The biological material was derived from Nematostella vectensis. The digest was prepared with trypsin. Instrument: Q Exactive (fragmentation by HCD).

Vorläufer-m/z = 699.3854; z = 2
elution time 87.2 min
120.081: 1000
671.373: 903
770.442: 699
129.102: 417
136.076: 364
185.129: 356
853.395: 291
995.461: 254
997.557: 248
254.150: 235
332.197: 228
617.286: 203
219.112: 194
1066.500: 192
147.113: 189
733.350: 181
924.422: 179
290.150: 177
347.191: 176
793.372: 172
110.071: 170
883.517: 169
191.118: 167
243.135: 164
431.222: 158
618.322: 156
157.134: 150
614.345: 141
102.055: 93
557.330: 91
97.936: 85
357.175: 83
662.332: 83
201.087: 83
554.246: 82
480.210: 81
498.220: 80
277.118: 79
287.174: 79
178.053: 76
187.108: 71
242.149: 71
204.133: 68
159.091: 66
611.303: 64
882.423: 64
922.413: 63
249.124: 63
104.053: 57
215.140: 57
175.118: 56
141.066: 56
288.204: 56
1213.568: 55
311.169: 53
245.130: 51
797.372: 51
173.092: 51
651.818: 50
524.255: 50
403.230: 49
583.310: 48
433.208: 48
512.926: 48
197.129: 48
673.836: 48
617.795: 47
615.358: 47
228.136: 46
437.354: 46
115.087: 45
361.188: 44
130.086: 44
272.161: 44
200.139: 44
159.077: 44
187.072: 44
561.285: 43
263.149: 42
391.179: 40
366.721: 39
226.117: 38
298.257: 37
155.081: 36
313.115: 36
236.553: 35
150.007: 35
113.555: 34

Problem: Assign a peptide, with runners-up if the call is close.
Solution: GTLENLVGGPIAEK (prob. 99%)

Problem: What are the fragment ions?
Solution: imm. E at 102.055, y1-18 at 129.102, y1-17 at 130.086, b2-18 at 141.066, y1 at 147.113, b2 at 159.077, b3-18 at 254.150, b3 at 272.161, int VGGP at 311.169, y3 at 347.191, int LEN at 357.175, b5-17 at 498.220, y5 at 557.330, b6-17 at 611.303, y6 at 614.345, y7 at 671.373, y8 at 770.442, y9 at 883.517, y10 at 997.557

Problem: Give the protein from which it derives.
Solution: Dynamin N-terminal domain-containing protein (NEMVEDRAFT_v1g171246, A7SJH7), residues 347 to 360.